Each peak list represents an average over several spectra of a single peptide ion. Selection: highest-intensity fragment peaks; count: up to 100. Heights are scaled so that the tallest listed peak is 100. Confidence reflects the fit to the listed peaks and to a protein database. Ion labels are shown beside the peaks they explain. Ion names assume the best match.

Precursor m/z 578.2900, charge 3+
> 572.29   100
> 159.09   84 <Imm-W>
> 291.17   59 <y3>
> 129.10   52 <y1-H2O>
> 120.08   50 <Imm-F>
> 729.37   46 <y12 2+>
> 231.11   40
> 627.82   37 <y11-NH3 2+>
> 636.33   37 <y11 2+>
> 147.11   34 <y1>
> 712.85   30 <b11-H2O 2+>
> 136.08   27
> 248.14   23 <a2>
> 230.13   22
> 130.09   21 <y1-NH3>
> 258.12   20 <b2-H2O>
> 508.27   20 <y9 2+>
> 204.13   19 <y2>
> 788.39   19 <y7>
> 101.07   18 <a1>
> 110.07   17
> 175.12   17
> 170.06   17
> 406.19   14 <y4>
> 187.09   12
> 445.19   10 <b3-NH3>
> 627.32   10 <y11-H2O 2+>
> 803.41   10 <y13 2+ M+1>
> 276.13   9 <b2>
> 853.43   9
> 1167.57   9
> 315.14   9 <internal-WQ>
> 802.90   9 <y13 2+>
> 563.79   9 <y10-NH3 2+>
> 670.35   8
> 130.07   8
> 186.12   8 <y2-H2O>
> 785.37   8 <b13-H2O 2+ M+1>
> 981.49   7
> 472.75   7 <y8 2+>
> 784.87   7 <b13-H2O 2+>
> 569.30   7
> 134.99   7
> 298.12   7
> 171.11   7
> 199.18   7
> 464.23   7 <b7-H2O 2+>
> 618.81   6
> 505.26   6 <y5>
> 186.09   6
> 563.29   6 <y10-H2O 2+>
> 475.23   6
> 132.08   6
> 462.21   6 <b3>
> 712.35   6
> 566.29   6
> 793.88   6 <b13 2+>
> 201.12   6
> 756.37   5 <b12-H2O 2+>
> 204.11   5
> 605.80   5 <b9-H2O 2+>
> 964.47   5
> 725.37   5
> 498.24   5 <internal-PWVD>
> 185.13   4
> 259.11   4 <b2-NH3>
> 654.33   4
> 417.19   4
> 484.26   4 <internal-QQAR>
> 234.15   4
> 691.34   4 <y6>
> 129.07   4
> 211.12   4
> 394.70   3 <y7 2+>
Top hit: QFWQQARPWVDSGK
Probability: 99%
Alternative assignments: none close
Modifications: none
Protein match: Thiol:disulfide interchange protein DsbG (dsbG, P77202)
Position in protein: 131-144
Organism: Escherichia coli

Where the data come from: Sample species: Escherichia coli. Fragmentation by HCD.